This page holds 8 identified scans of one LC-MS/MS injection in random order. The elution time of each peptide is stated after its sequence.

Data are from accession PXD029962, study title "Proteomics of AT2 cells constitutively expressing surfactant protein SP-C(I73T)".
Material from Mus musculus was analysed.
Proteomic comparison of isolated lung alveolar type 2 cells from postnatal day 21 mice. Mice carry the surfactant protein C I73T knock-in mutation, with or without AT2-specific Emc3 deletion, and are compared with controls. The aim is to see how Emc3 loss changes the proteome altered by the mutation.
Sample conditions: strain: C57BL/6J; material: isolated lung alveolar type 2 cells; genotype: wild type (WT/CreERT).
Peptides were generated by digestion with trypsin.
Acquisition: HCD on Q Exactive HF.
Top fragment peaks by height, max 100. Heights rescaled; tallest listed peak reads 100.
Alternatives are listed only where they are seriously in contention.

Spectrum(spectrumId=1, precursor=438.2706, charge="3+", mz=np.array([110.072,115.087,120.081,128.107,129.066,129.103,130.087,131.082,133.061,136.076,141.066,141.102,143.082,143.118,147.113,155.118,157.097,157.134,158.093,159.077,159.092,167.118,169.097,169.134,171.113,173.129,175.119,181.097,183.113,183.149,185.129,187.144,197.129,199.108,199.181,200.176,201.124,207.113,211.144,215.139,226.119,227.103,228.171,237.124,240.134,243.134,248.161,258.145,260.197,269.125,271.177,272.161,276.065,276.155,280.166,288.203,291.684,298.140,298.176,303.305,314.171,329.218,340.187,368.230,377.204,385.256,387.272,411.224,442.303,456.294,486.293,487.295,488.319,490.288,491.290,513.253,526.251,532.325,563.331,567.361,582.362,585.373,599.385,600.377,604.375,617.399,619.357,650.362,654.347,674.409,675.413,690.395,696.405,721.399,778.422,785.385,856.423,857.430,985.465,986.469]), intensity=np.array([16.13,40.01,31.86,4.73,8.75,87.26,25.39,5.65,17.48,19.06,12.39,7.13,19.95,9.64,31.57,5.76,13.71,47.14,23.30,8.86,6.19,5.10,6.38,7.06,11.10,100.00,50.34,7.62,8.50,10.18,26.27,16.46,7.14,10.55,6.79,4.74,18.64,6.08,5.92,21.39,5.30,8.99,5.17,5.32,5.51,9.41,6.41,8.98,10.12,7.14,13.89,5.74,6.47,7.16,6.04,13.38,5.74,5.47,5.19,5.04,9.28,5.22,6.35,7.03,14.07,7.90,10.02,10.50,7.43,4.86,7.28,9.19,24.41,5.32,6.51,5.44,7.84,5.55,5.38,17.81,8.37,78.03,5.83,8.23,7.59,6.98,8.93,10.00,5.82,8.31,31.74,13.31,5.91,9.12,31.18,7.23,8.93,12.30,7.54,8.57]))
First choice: KVTLGTQPTVLR (99%)
Fragment matches:
175.119  y1 +R
288.203  y2 +L
387.272  y3 +V
488.319  y4 +T
585.373  y5 +P
228.171  b2 +KV
329.218  b3 +T
442.303  b4 +L
600.377  b6 +GT
158.093  y1-NH3
271.177  y2-NH3
567.361  y5-H2O
696.405  y6-NH3
211.144  b2-NH3
582.362  b6-H2O
291.684  b6-H2O^2
200.176  a2
272.161  internal TLG
280.166  internal PTV-H2O
298.176  internal PTV
RT: 48.0 min

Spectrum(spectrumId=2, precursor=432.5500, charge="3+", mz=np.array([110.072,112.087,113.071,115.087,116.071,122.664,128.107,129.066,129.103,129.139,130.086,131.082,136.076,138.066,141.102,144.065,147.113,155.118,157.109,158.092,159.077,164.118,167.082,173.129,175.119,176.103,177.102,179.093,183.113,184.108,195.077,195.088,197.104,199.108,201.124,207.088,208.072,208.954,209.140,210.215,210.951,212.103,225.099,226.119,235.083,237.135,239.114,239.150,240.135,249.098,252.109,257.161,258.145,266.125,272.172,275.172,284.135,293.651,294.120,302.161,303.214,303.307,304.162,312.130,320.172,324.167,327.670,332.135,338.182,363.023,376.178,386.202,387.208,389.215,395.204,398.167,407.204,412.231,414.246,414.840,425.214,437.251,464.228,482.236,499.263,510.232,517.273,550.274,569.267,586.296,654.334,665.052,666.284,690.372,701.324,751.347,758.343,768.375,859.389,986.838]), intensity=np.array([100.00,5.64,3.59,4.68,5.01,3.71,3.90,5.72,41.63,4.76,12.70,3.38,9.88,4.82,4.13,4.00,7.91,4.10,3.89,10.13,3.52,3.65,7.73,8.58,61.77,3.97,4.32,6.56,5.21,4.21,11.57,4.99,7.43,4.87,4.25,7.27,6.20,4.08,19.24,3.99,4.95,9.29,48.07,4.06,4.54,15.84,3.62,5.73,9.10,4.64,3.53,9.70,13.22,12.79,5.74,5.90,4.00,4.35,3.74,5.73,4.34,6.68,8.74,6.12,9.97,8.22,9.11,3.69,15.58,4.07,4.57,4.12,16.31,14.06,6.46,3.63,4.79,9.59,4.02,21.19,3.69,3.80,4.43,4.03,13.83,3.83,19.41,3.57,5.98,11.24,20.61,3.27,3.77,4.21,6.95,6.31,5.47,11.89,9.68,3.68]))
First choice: LSHVTGDSSHQK (99%)
Fragment matches:
147.113  y1 +K
275.172  y2 +Q
412.231  y3 +H
499.263  y4 +S
586.296  y5 +S
293.651  y5^2
701.324  y6 +D
758.343  y7 +G
859.389  y8 +T
201.124  b2 +LS
338.182  b3 +H
437.251  b4 +V
129.103  y1-H2O
130.086  y1-NH3
257.161  y2-H2O
258.145  y2-NH3
395.204  y3-NH3
482.236  y4-NH3
569.267  y5-NH3
183.113  b2-H2O
320.172  b3-H2O
173.129  a2
294.120  internal SSH-H2O
312.130  internal SSH
324.167  internal SHV
425.214  internal SHVT
110.072  imm(H)
RT: 5.6 min

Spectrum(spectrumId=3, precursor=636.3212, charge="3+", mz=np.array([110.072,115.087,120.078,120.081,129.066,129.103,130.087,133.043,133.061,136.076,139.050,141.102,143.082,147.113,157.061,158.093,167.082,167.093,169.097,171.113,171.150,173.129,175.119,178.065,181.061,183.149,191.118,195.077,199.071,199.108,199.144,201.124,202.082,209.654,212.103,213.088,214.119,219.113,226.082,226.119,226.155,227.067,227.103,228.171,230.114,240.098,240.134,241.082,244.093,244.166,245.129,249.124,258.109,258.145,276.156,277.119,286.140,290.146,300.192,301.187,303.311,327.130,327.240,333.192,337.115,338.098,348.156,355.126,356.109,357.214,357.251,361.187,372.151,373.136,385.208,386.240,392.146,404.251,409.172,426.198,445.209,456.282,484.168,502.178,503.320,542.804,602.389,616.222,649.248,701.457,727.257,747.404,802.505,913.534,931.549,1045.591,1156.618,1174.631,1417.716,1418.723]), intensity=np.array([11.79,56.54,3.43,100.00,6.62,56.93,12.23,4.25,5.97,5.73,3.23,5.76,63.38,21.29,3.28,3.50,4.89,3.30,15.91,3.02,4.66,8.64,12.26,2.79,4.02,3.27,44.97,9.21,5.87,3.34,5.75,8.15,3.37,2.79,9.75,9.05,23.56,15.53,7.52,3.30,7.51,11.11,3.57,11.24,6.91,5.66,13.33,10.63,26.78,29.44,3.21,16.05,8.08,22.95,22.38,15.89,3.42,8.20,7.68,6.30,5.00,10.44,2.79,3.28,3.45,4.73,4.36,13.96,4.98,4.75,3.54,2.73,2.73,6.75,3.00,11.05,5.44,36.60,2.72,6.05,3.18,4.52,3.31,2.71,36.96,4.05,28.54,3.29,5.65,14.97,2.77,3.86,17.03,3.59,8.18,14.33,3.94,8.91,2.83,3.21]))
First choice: AAAFEDQENETVVVKEK (99%)
Fragment matches:
147.113  y1 +K
276.156  y2 +E
404.251  y3 +K
503.320  y4 +V
602.389  y5 +V
701.457  y6 +V
802.505  y7 +T
931.549  y8 +E
1045.591  y9 +N
1174.631  y10 +E
1417.716  y12 +DQ
143.082  b2 +AA
214.119  b3 +A
361.187  b4 +F
129.103  y1-H2O
130.087  y1-NH3
258.145  y2-H2O
386.240  y3-H2O
913.534  y8-H2O
1156.618  y10-H2O
115.087  a2
333.192  a4
171.150  internal VV-CO
173.129  internal TV-CO
191.118  internal AF-CO
199.144  internal VV
201.124  internal TV
219.113  internal AF
228.171  internal VK
230.114  internal QE-CO
240.098  internal QE-H2O
244.093  internal DQ
249.124  internal FE-CO
258.109  internal QE
277.119  internal FE
300.192  internal TVV
327.240  internal VVK
348.156  internal AFE
355.126  internal EDQ-H2O
357.214  internal VKE
372.151  internal QEN
373.136  internal EDQ
392.146  internal FED
456.282  internal VVKE
502.178  internal EDQE
120.081  imm(F)
1418.723  y12+i
RT: 41.4 min

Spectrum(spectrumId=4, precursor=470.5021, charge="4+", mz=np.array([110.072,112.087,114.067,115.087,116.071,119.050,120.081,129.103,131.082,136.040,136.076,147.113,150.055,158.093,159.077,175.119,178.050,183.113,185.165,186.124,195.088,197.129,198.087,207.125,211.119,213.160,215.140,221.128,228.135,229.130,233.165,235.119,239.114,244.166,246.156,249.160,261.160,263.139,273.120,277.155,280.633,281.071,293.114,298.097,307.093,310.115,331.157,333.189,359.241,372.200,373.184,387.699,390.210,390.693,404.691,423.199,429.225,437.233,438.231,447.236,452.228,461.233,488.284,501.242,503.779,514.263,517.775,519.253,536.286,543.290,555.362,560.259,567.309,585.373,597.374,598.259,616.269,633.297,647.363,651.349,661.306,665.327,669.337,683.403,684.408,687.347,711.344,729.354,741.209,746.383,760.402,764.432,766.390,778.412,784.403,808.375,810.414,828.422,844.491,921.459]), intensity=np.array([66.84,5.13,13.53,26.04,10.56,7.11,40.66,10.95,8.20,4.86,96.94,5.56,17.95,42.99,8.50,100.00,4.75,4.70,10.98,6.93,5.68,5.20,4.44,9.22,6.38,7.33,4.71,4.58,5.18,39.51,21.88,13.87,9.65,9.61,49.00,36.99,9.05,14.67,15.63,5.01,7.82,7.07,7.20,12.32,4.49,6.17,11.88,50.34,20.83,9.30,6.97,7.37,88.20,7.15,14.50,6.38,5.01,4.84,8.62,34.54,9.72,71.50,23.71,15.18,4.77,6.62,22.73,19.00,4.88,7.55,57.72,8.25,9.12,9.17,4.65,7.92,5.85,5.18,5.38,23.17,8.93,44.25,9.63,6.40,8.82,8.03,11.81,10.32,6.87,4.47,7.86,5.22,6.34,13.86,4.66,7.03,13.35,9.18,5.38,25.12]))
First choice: IFTHSTPHIVLNEGSAR (99%)
Fragment matches:
175.119  y1 +R
246.156  y2 +A
333.189  y3 +S
390.210  y4 +G
519.253  y5 +E
633.297  y6 +N
746.383  y7 +L
261.160  b2 +IF
687.347  b6
784.403  b7 +P
921.459  b8 +H
461.233  b8^2
517.775  b9^2 +I
567.309  b10^2 +V
158.093  y1-NH3
229.130  y2-NH3
372.200  y4-H2O
373.184  y4-NH3
501.242  y5-H2O
616.269  y6-NH3
729.354  y7-NH3
828.422  y8-NH3
669.337  b6-H2O
766.390  b7-H2O
452.228  b8-H2O^2
233.165  a2
131.082  internal SA-CO
159.077  internal SA
185.165  internal IV-CO
207.125  internal PH-CO
211.119  internal TH-CO
213.160  internal IV
228.135  internal LN
235.119  internal PH
239.114  internal TH
423.199  internal HSTP
110.072  imm(H)
112.087  imm(R-NH3)
120.081  imm(F)
RT: 53.9 min

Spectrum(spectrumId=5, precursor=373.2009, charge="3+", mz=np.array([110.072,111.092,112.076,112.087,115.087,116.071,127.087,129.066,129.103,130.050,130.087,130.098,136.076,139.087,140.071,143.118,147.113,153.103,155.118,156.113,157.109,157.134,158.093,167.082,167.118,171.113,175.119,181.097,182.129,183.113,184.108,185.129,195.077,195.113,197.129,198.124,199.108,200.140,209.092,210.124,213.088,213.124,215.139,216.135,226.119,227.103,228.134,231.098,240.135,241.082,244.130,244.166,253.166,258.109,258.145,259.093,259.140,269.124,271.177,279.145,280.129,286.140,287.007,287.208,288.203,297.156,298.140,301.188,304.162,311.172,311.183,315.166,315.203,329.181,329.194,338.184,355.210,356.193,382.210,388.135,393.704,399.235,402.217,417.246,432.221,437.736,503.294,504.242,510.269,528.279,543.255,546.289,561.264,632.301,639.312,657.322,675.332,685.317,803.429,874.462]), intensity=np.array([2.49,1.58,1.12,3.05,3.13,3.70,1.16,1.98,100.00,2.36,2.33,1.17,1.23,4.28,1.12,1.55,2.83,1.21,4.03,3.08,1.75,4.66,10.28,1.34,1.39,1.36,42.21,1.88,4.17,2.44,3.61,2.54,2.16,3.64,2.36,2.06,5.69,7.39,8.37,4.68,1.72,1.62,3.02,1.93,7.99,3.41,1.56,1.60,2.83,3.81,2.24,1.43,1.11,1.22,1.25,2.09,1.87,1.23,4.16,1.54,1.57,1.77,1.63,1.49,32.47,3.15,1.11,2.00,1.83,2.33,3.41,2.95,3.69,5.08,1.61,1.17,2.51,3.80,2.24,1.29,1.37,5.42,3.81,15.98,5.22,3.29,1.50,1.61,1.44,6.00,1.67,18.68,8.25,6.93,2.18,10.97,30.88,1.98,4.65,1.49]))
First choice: DKAKEEELR (98%)
Fragment matches:
175.119  y1 +R
288.203  y2 +L
417.246  y3 +E
546.289  y4 +E
675.332  y5 +E
803.429  y6 +K
402.217  y6^2
874.462  y7 +A
437.736  y7^2
244.130  b2 +DK
315.166  b3 +A
157.109  y1-H2O
158.093  y1-NH3
271.177  y2-NH3
399.235  y3-H2O
528.279  y4-H2O
657.322  y5-H2O
393.704  y6-NH3^2
226.119  b2-H2O
227.103  b2-NH3
297.156  b3-H2O
298.140  b3-NH3
216.135  a2
200.140  internal KA
231.098  internal EE-CO
240.135  internal KE-H2O
241.082  internal EE-H2O
258.145  internal KE
259.093  internal EE
311.172  internal AKE-H2O
329.181  internal AKE
388.135  internal EEE
112.087  imm(R-NH3)
RT: 8.4 min

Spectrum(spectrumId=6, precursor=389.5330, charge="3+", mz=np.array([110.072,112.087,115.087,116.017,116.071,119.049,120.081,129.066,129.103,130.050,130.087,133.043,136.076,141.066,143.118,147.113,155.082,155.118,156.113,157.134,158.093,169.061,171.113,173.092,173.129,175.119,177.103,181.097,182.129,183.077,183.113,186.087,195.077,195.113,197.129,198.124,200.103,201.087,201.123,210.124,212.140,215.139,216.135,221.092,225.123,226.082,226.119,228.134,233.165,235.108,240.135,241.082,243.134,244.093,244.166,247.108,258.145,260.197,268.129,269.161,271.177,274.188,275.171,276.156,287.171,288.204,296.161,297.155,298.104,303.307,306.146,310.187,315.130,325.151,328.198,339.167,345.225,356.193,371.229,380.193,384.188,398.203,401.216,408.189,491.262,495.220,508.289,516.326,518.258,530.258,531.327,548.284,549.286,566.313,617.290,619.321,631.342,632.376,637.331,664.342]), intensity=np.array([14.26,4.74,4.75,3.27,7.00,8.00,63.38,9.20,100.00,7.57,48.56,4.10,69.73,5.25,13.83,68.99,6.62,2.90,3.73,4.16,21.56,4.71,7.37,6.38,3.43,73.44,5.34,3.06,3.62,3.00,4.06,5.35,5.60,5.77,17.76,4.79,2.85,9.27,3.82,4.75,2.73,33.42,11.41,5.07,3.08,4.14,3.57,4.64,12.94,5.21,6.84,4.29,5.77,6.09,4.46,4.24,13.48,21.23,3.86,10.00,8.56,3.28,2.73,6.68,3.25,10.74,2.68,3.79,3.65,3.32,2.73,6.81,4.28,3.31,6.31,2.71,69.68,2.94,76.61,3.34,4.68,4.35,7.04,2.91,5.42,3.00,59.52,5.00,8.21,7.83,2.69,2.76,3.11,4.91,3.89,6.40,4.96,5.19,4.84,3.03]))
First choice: SKANEEYGLR (99%)
Fragment matches:
175.119  y1 +R
288.204  y2 +L
345.225  y3 +G
508.289  y4 +Y
637.331  y5 +E
216.135  b2 +SK
287.171  b3 +A
401.216  b4 +N
530.258  b5 +E
158.093  y1-NH3
271.177  y2-NH3
328.198  y3-NH3
491.262  y4-NH3
619.321  y5-H2O
198.124  b2-H2O
269.161  b3-H2O
384.188  b4-NH3
315.130  internal ANE
112.087  imm(R-NH3)
136.076  imm(Y)
RT: 16.5 min

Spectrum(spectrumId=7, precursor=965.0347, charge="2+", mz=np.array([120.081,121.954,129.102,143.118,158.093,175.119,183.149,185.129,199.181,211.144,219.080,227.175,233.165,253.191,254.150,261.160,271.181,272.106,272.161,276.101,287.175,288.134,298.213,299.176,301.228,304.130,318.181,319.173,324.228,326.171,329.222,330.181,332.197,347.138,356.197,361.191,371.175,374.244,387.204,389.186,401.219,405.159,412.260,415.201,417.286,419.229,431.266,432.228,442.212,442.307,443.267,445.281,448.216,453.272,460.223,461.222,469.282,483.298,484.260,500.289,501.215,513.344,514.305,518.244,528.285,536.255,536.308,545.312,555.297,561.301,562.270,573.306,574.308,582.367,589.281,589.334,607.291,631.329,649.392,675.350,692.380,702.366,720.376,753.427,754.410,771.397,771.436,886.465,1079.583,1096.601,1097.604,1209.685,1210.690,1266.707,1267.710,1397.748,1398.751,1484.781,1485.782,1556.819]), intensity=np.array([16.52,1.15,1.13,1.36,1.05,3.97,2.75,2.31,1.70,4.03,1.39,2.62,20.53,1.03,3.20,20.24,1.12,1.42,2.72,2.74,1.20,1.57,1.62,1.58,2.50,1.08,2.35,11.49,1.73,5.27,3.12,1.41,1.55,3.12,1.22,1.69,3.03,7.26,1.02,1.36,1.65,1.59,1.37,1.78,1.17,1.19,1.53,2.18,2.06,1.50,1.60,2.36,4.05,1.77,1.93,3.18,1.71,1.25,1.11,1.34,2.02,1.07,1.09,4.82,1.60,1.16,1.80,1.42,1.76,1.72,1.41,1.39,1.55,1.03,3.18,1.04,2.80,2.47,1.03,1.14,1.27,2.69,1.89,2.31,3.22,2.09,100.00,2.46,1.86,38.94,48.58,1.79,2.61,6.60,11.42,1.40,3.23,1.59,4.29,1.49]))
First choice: FILASMGIPLDPLIEGSR (99%)
Fragment matches:
175.119  y1 +R
319.173  y3 +GS
448.216  y4 +E
561.301  y5 +I
771.436  y7 +PL
886.465  y8 +D
1096.601  y10 +PL
1209.685  y11 +I
1266.707  y12 +G
1397.748  y13 +M
1484.781  y14 +S
261.160  b2 +FI
374.244  b3 +L
445.281  b4 +A
720.376  b7 +SMG
158.093  y1-NH3
753.427  y7-H2O
754.410  y7-NH3
1079.583  y10-NH3
514.305  b5-H2O
702.366  b7-H2O
233.165  a2
417.286  a4
692.380  a7
183.149  internal IP-CO
185.129  internal LA
199.181  internal IL-CO
211.144  internal IP
219.080  internal SM
227.175  internal IL
254.150  internal LAS-H2O
272.161  internal LAS
276.101  internal SMG
298.213  internal ILA
324.228  internal IPL
326.171  internal PLD
347.138  internal ASMG
389.186  internal SMGI
453.272  internal PLIE
536.308  internal PLDPL
649.392  internal PLDPLI
120.081  imm(F)
1097.604  y10+i
1210.690  y11+i
RT: 108.4 min

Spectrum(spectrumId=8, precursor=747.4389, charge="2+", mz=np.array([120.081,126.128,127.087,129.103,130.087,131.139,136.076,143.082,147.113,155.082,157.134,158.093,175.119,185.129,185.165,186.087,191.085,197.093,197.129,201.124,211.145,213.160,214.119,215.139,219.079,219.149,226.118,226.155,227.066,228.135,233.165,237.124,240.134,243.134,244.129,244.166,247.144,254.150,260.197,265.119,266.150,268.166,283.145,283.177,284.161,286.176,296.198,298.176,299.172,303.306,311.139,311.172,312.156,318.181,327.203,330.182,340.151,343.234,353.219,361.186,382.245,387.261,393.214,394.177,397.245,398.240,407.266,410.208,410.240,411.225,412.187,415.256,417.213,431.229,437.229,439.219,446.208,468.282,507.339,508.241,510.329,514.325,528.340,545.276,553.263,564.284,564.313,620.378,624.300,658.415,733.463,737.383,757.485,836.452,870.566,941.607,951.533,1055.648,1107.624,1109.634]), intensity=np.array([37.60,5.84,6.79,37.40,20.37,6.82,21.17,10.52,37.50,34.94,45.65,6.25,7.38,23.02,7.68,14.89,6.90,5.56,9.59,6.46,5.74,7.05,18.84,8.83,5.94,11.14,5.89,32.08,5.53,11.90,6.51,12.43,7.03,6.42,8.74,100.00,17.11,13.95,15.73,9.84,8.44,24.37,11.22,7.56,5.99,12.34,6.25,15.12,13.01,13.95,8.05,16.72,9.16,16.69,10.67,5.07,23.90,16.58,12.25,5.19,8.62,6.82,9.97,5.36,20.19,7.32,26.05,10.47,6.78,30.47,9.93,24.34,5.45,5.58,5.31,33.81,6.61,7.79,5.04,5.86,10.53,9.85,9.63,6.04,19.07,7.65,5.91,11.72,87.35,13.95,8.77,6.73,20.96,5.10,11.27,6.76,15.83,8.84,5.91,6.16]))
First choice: [Gln->pyro-Glu]-QDLVNAIVTTLVPK (99%)
Fragment matches:
147.113  y1 +K
244.166  y2 +P
343.234  y3 +V
658.415  y6 +TTL
757.485  y7 +V
870.566  y8 +I
941.607  y9 +A
1055.648  y10 +N
227.066  b2 +[Gln->pyro-Glu]-QD
340.151  b3 +L
439.219  b4 +V
553.263  b5 +N
624.300  b6 +A
737.383  b7 +I
836.452  b8 +V
129.103  y1-H2O
130.087  y1-NH3
226.155  y2-H2O
312.156  a3
411.225  a4
299.172  internal NAI
327.203  internal LVN
398.240  internal LVNA
415.256  internal IVTT
RT: 109.3 min